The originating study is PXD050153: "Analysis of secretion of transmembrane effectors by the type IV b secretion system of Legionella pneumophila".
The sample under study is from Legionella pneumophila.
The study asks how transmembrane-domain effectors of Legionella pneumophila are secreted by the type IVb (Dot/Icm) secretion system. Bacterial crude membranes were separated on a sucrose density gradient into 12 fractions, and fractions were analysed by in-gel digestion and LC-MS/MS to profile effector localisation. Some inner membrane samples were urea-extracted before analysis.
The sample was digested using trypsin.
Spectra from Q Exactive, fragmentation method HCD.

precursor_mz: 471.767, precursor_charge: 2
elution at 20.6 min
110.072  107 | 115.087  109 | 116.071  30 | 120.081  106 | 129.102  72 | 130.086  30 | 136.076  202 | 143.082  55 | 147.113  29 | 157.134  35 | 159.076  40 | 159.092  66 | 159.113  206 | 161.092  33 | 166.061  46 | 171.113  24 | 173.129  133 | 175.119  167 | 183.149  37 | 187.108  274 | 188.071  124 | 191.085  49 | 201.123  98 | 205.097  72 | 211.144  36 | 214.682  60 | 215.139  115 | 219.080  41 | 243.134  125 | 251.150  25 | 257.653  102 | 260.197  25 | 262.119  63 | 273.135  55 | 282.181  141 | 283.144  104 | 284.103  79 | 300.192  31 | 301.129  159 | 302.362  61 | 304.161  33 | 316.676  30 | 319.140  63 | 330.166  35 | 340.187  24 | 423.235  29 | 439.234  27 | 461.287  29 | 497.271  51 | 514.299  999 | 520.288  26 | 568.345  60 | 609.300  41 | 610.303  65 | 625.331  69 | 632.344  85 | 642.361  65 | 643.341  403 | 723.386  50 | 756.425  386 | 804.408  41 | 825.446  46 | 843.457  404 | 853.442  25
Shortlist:
* VSIEPIQ(+0.98)R | 0.99
Calculated monoisotopic mass: 941.5182 Da
Intensity explained: 61%
Bond coverage: 6 of 7
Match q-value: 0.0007
Organism: Legionella pneumophila
Order not shown by the fragments: P5-I6
What each peak is: 159.113 (a2), 173.129 (internal SI-CO), 175.119 (y1), 183.149 (internal PI-CO), 187.108 (b2), 201.123 (internal SI), 211.144 (internal PI), 215.139 (internal IE-CO), 243.134 (internal IE), 257.653 (y4 2+), 282.181 (b3-H2O), 300.192 (b3), 304.161 (y2), 330.166 (internal SIE), 340.187 (internal IEP), 497.271 (y4-NH3), 514.299 (y4), 625.331 (y5-H2O), 643.341 (y5), 756.425 (y6), 825.446 (y7-H2O), 843.457 (y7)